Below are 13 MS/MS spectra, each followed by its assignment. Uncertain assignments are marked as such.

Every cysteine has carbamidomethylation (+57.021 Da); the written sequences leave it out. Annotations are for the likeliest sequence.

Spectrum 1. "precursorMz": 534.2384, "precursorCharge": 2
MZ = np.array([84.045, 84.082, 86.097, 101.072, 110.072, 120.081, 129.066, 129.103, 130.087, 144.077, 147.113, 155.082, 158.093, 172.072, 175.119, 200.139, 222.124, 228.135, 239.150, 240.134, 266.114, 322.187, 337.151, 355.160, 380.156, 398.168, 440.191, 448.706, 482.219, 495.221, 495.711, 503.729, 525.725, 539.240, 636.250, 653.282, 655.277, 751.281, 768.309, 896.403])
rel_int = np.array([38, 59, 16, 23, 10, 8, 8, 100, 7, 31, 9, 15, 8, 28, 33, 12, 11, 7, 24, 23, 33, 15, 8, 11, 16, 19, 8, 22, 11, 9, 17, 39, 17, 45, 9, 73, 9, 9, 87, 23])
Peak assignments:
175.119	y1
322.187	y2
482.219	y3
539.240	y4
653.282	y5
768.309	y6
896.403	y7
448.706	y7^2
172.072	b1
158.093	y1-NH3
636.250	y5-NH3
751.281	y6-NH3
440.191	y7-NH3^2
398.168	b3-NH3
144.077	a1
525.725	precursor-NH3^2
84.045	immonium Q-NH3
84.082	immonium K-NH3
101.072	immonium Q
120.081	immonium F
Best match: (+43.01)-QKDNGCFR
Assignment confidence: high, 99%
Alternative assignments: n/a

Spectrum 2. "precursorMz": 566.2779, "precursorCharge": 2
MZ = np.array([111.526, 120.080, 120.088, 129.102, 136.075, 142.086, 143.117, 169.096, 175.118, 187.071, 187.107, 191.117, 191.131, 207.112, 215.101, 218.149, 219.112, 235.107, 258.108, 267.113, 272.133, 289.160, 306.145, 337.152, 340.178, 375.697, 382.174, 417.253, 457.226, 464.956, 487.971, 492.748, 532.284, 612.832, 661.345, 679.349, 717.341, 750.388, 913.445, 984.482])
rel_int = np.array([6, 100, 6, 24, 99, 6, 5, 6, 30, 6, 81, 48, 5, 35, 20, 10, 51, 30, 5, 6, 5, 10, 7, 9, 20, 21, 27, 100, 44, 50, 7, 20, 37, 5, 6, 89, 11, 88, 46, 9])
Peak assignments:
175.118	y1
289.160	y2
417.253	y3
532.284	y4
679.349	y5
340.178	y5^2
750.388	y6
375.697	y6^2
913.445	y7
457.226	y7^2
984.482	y8
492.748	y8^2
219.112	b2
382.174	b3
272.133	y2-NH3
661.345	y5-H2O
191.117	a2
207.112	internal AY-CO
235.107	internal AY
306.145	internal AYA
120.080	immonium F
136.075	immonium Y
Best match: FAYAFDKNR
Assignment confidence: high, 99%
Alternative assignments: n/a

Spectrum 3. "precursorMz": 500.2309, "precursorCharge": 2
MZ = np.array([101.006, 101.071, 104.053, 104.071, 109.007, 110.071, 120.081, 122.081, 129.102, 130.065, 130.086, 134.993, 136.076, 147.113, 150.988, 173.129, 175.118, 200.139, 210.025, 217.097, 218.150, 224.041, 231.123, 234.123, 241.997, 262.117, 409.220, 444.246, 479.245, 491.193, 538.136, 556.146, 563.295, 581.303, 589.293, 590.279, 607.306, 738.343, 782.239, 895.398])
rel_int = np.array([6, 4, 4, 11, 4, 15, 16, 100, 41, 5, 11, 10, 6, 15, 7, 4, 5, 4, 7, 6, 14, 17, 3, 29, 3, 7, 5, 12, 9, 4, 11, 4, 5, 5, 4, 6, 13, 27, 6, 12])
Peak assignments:
147.113	y1
218.150	y2
479.245	y5
607.306	y6
738.343	y7
262.117	b2
129.102	y1-H2O
130.086	y1-NH3
200.139	y2-H2O
231.123	y5-H2O^2
589.293	y6-H2O
590.279	y6-NH3
234.123	a2
101.071	immonium Q
104.053	immonium M
120.081	immonium F
Best match: NFMQSSSAK
Assignment confidence: high, 99%
Alternative assignments: n/a

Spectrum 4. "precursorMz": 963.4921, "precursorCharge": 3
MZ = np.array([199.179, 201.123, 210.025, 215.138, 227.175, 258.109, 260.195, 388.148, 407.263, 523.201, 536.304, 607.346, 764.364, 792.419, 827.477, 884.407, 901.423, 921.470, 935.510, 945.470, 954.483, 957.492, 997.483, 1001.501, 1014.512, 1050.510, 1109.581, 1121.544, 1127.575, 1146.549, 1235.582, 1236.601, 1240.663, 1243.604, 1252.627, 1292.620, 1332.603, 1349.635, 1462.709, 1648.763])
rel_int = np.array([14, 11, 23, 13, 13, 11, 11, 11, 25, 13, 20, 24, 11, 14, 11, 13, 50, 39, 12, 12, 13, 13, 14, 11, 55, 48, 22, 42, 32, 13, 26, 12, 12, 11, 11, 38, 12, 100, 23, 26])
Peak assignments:
260.195	y2
407.263	y3
536.304	y4
607.346	y5
792.419	y7
921.470	y8
1050.510	y9
1121.544	y10
1235.582	y11
1292.620	y12
1349.635	y13
1462.709	y14
1648.763	y16
901.423	b9
1014.512	b10
1127.575	b11
1240.663	b12
1332.603	y13-NH3
884.407	b9-NH3
997.483	b10-NH3
1109.581	b11-H2O
957.492	precursor-H2O^3
199.179	internal II-CO
227.175	internal II
Best match: LNDSATEGIILIGEIGGNAEENAAEFLK
Assignment confidence: high, 99%
Alternative assignments: n/a

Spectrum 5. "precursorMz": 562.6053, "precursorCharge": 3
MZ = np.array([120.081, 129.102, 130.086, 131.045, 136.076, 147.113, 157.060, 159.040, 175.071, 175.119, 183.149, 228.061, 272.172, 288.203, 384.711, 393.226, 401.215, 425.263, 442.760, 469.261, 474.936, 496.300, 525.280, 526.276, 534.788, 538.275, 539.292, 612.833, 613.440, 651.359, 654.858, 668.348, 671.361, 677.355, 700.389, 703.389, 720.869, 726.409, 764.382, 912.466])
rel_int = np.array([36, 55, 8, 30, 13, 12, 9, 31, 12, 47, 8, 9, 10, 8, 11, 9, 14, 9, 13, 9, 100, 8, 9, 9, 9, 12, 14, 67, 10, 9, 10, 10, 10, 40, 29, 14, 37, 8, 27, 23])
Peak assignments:
175.119	y1
288.203	y2
425.263	y3
496.300	y4
700.389	y6
912.466	y8
534.788	y9^2
612.833	y11^2
677.355	y12^2
720.869	y13^2
764.382	y14^2
159.040	b1
526.276	y9-NH3^2
668.348	y12-H2O^2
228.061	b2-H2O
131.045	a1
157.060	internal SS-H2O
175.071	internal SS
120.081	immonium F
Best match: (+43.01)-DSSEGVRPDGFAHIR
Assignment confidence: high, 99%
Alternative assignments: n/a

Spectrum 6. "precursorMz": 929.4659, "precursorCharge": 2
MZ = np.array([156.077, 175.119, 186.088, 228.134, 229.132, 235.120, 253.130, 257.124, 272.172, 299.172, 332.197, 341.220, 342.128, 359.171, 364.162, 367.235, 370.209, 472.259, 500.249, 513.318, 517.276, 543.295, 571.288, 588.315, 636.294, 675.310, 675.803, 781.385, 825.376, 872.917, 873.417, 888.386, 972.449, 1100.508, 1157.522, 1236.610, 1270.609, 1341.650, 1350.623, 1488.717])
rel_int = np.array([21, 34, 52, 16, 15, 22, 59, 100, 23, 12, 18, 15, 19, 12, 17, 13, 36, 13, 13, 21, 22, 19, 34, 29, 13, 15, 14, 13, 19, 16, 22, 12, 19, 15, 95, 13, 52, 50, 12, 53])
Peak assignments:
156.077	y1
253.130	y2
825.376	y7
972.449	y8
1100.508	y9
1157.522	y10
1270.609	y11
1341.650	y12
1488.717	y13
186.088	b2
257.124	b3
370.209	b4
517.276	b5
588.315	b6
235.120	y2-H2O
364.162	y3-NH3
500.249	b5-NH3
571.288	b6-NH3
229.132	a3
299.172	internal LGQ
332.197	internal ALF
Best match: NAALFALGQFSEN(+0.98)LQPH
Assignment confidence: low, 55%
Alternative assignments: NAALFALGQFSENLQ(+0.98)PH, very low, 35%
The fragments leave the site open.

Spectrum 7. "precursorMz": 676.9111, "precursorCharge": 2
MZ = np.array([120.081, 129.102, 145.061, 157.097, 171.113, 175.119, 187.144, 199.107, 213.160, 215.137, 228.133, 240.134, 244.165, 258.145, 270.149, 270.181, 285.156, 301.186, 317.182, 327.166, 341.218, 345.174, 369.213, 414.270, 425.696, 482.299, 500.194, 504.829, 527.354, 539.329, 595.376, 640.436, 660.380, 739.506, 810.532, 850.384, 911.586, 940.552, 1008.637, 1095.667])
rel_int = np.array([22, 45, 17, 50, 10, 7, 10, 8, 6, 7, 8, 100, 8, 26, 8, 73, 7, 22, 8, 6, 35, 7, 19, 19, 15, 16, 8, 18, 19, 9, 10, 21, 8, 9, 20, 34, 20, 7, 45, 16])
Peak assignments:
244.165	y2
301.186	y3
414.270	y4
527.354	y5
640.436	y6
739.506	y7
810.532	y8
911.586	y9
1008.637	y10
504.829	y10^2
1095.667	y11
145.061	b1
258.145	b2
345.174	b3
129.102	y1-H2O
539.329	y11-H2O^2
240.134	b2-H2O
327.166	b3-H2O
317.182	a3
171.113	internal AV
199.107	internal PT
213.160	internal VL
369.213	internal PTAV
482.299	internal PTAVL
595.376	internal PTAVLI
Best match: (+43.01)-TLSPTAVLILGPK
Assignment confidence: high, 99%
Alternative assignments: n/a

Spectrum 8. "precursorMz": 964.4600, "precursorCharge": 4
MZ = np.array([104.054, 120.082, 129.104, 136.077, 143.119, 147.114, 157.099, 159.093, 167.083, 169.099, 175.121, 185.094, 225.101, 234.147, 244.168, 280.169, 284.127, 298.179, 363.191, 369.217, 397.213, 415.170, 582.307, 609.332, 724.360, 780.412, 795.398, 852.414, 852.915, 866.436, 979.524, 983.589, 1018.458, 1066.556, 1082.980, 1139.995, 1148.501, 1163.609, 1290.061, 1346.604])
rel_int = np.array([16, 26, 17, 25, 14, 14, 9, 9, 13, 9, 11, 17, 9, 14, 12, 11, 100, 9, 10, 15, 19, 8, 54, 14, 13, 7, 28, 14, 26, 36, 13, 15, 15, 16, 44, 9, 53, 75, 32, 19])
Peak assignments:
147.114	y1
234.147	y2
363.191	y3
609.332	y5
724.360	y6
795.398	y7
866.436	y8
979.524	y9
1066.556	y10
1163.609	y11
582.307	y11^2
780.412	y15^2
129.104	y1-H2O
284.127	b2-NH3
157.099	internal PS-CO
167.083	internal PS-H2O
169.099	internal PA
185.094	internal PS
225.101	internal SH
280.169	internal LPS-H2O
298.179	internal LPS
369.217	internal PSLA
397.213	internal PADL
415.170	internal MPAD
104.054	immonium M
120.082	immonium F
Best match: (+43.01)-EKPLLEKSHCIAEVENDEMPADLPSLAADFVESK
Assignment confidence: fairly high, 90%
Alternative assignments: n/a

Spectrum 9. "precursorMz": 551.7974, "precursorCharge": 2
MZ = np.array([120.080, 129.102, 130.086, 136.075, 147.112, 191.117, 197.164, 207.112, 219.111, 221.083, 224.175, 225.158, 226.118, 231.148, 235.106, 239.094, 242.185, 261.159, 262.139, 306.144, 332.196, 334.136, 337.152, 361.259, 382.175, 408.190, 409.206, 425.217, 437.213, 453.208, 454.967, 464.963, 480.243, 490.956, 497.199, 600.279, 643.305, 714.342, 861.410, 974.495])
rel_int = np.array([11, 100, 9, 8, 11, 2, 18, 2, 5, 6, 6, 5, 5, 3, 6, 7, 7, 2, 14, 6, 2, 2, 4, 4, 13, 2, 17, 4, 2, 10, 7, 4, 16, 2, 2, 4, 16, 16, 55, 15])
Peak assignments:
147.112	y1
262.139	y2
409.206	y3
480.243	y4
643.305	y5
714.342	y6
861.410	y7
974.495	y8
242.185	b2
129.102	y1-H2O
130.086	y1-NH3
224.175	b2-H2O
225.158	b2-NH3
361.259	a3
191.117	internal FA-CO
207.112	internal AY-CO
219.111	internal FA
235.106	internal AY
261.159	internal IF
306.144	internal AYA
332.196	internal IFA
334.136	internal AFD
382.175	internal FAY
453.208	internal FAYA
497.199	internal YAFD
120.080	immonium F
136.075	immonium Y
Best match: KIFAYAFDK
Assignment confidence: high, 99%
Alternative assignments: n/a

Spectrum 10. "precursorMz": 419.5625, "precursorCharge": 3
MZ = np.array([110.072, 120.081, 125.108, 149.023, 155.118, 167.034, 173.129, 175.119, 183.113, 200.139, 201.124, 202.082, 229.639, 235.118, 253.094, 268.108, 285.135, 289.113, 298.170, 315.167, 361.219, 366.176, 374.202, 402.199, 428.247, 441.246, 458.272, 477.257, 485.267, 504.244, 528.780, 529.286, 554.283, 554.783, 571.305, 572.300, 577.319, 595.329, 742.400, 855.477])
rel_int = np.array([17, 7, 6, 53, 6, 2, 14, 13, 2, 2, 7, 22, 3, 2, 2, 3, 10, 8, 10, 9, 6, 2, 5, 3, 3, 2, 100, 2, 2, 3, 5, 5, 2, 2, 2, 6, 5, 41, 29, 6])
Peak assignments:
175.119	y1
361.219	y3
458.272	y4
229.639	y4^2
595.329	y5
298.170	y5^2
742.400	y6
855.477	y7
428.247	y7^2
485.267	y8^2
528.780	y9^2
572.300	y10^2
201.124	b2
402.199	b4
441.246	y4-NH3
577.319	y5-H2O
183.113	b2-H2O
173.129	a2
374.202	a4
202.082	internal SN
235.118	internal HP
285.135	internal FH
289.113	internal SSN
315.167	internal SNL
110.072	immonium H
120.081	immonium F
529.286	y9^2+i
Best match: LSSNLFHPSVR
Assignment confidence: high, 99%
Alternative assignments: n/a

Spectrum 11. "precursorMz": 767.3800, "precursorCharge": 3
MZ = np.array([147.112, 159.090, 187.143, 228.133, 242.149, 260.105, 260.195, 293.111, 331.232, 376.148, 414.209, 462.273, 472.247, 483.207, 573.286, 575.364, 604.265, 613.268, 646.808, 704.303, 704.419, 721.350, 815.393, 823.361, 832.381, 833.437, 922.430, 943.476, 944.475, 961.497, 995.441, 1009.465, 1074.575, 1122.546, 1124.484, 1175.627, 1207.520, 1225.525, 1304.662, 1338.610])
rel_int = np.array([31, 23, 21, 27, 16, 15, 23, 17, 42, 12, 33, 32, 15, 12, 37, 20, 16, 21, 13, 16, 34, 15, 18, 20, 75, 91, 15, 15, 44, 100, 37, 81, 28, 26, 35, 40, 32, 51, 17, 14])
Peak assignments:
147.112	y1
260.195	y2
331.232	y3
462.273	y4
833.437	y7
961.497	y8
1074.575	y9
1175.627	y10
1304.662	y11
573.286	b5
832.381	b7
995.441	b8
1124.484	b9
1225.525	b10
613.268	b10^2
1338.610	b11
943.476	y8-H2O
944.475	y8-NH3
472.247	y8-H2O^2
1207.520	b10-H2O
604.265	b10-H2O^2
242.149	internal LQ
260.105	internal MQ
293.111	internal YE
Best match: KSDLEMQYETLQEELMALK with an M+1 precursor
Assignment confidence: fairly high, 90%
Alternative assignments: n/a

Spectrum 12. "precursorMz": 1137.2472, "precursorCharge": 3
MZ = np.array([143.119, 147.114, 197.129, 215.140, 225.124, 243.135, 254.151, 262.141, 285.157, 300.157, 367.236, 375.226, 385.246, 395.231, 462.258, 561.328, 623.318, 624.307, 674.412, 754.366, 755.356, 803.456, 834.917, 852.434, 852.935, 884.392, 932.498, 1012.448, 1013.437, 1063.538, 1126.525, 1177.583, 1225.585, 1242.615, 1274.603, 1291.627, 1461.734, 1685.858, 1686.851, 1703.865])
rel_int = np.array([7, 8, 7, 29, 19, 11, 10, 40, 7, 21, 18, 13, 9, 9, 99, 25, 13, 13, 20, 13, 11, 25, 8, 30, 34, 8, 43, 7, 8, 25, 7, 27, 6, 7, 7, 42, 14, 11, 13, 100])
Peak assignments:
147.114	y1
262.141	y2
375.226	y3
462.258	y4
561.328	y5
674.412	y6
803.456	y7
932.498	y8
1063.538	y9
1177.583	y10
1291.627	y11
1461.734	y13
1703.865	y15
852.434	y15^2
1274.603	y11-NH3
1685.858	y15-H2O
215.140	internal EL-CO
225.124	internal EL-H2O
243.135	internal EL
254.151	internal VGP
285.157	internal GLN
300.157	internal ELG
852.935	y15^2+i
1686.851	y15-H2O+i
Best match: (+42.01)-QRVGPGDFANMLHLKELGLNNMEELVSIDK
Assignment confidence: fairly high, 85%
Alternative assignments: none of these, very low, 15%

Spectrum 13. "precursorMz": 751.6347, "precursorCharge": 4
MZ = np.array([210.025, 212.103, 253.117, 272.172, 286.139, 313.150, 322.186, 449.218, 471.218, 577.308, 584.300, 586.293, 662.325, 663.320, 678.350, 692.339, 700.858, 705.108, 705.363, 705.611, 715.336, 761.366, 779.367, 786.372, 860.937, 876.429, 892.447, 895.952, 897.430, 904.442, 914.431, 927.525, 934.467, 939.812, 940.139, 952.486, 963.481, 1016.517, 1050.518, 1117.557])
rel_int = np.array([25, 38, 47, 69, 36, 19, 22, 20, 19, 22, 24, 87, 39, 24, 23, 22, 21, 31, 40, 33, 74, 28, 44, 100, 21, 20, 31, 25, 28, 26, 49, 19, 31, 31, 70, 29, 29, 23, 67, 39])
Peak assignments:
272.172	y2
586.293	y5
715.336	y6
786.372	y7
914.431	y8
860.937	y15^2
904.442	y16^2
1117.557	y20^2
939.812	y26^3
705.108	y26^4
952.486	y17-NH3^2
471.218	internal PGTSQ
584.300	internal PGTSQL
705.363	y26^4+i
705.611	y26^4+2i
940.139	y26^3+i
Best match: SVPGTSQLGQQLSEHLKDALQAEGQEPR
Assignment confidence: fairly high, 90%
Alternative assignments: n/a

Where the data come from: The biological material was derived from Homo sapiens. The peptide ions were fragmented by HCD.